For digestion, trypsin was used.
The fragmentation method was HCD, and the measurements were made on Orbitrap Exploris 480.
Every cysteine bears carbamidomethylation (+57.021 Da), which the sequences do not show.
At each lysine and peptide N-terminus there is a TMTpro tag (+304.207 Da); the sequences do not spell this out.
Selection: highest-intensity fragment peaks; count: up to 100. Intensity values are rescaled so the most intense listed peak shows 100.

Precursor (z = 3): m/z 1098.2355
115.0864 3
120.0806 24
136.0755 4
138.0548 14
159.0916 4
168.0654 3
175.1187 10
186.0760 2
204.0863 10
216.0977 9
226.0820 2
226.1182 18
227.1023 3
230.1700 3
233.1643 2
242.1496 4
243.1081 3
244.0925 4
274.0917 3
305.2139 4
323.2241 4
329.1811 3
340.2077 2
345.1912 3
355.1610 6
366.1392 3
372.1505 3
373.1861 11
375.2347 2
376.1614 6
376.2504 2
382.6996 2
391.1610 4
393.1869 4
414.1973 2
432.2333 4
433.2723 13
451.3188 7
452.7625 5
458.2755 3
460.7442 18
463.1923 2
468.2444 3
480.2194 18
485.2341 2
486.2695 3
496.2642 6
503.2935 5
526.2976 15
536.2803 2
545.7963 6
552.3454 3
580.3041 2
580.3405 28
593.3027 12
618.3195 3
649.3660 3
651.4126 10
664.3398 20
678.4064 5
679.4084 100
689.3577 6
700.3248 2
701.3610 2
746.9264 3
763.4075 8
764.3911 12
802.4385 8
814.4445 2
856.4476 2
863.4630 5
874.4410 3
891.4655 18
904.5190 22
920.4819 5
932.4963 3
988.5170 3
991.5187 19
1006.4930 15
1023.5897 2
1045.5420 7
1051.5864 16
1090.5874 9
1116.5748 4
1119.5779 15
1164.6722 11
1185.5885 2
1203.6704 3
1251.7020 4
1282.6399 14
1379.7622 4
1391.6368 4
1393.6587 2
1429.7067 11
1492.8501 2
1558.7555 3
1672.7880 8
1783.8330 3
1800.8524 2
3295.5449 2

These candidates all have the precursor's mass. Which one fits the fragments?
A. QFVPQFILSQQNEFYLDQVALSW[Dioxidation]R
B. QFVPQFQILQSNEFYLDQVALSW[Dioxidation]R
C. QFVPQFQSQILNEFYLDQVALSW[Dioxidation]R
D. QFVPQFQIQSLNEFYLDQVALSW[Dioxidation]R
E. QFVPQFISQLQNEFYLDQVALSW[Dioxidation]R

Answer: E, QFVPQFISQLQNEFYLDQVALSW[Dioxidation]R. Matching b and y ions: 21 for A, 18 for B, 18 for C, 18 for D and 23 for E.

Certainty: fairly confident
Interpreted peaks: 679.4084 b3, 580.3405 b2, 120.0806 F immonium, 904.5190 b5, 664.3398 y5, 891.4655 y7, 226.1182 internal PQ, 480.2194 y3, 1051.5864 b6, 1119.5779 y9, 1006.4930 y8, 1282.6399 y10, 433.2723 b1, 593.3027 y4, 1429.7067 y11, 373.1861 internal PQF, 1164.6722 b7, 651.4126 a3, 175.1187 y1, 216.0977 internal SQ, 763.4075 y6, 1672.7880 y13, 376.1614 y2-NH3, 136.0755 Y immonium, 242.1496 internal QL, 244.0925 internal NE, 305.2139 intact tag, 1379.7622 b9, 1251.7020 b8, 393.1869 y2, 391.1610 internal NEF, 159.0916 W immonium, 486.2695 internal PQFI, 1783.8330 y14-NH3, 1558.7555 y12, 329.1811 internal ISQ, 552.3454 a2, 372.1505 internal QNE, 874.4410 y7-NH3, 243.1081 internal QN, 1800.8524 y14, 1492.8501 b10, 485.2341 internal LQNE, 701.3610 internal PQFISQ, 1023.5897 a6, 226.0820 internal NE-H2O, 414.1973 internal DQVA, 463.1923 y3-NH3